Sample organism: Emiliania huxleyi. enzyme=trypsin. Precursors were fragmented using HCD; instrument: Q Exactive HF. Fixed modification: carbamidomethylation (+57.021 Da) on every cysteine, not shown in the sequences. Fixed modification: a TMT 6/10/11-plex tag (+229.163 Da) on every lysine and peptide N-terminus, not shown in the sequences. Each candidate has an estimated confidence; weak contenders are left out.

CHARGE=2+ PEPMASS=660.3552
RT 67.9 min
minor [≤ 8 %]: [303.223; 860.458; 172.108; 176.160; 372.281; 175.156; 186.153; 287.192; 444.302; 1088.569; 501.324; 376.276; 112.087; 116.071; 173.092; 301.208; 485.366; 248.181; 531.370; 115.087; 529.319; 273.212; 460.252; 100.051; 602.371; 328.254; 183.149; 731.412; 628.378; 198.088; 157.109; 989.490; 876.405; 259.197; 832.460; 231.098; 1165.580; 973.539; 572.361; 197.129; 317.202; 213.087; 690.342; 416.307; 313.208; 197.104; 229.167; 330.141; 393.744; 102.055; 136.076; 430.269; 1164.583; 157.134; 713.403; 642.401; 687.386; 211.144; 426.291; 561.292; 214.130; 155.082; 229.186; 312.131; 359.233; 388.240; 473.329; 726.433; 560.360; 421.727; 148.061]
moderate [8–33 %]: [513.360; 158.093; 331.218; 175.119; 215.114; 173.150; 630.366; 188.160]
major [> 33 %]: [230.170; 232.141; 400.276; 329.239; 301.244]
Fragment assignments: 175.119: y1 +R; 232.141: y2 +G; 460.252: y4 +LD; 690.342: y6 +TE; 876.405: y8 +GE; 989.490: y9 +L; 331.218: b1 +T; 444.302: b2 +L; 501.324: b3 +G; 630.366: b4 +E; 731.412: b5 +T; 860.458: b6 +E; 973.539: b7 +L; 1088.569: b8 +D; 157.109: y1-H2O; 158.093: y1-NH3; 214.130: y2-H2O; 215.114: y2-NH3; 330.141: y3-NH3; 426.291: b2-H2O; 713.403: b5-H2O; 303.223: a1; 416.307: a2; 473.329: a3; 602.371: a4; 832.460: a6; 102.055: imm E; 112.087: imm R-NH3; 230.170: tag ion
Potential peptides: {"TLGETELDGR": "99%"}
Modified residues: only the fixed ones | Formula: C52[13C]4H95N14[15N]O21 | Theoretical neutral mass: 1318.6931 Da | Cleavages seen: 9 of 9 | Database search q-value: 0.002 | Observed mass: 1318.696 Da | Specificity: one end was not made by the enzyme